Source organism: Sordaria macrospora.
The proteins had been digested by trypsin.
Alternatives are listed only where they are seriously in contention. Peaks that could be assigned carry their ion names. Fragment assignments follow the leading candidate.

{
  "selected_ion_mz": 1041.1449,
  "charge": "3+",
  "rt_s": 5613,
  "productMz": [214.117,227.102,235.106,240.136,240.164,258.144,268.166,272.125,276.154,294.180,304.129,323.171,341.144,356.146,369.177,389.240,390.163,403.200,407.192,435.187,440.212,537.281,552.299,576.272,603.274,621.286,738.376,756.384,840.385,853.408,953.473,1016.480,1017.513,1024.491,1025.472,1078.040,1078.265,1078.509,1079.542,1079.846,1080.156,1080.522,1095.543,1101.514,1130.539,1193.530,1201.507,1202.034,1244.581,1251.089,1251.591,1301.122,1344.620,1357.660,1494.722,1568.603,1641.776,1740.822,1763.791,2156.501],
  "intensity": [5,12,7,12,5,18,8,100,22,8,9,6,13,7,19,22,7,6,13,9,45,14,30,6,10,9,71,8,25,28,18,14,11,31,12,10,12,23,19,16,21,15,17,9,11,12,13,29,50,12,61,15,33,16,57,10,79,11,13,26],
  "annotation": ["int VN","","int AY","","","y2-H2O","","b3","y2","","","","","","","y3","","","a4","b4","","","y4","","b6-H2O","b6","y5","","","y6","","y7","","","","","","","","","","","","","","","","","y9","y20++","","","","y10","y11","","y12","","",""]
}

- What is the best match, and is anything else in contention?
  AEAYSVVNSSEDEVFHLDLYDWYIEK (confidence 99%)

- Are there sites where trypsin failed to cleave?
  No missed cleavages.

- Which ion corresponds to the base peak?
  The ion observed at m/z 272.125 is b3. It represents the first 3 residues (AEA), charge 1+.

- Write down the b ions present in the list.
  b3, b4 and b6.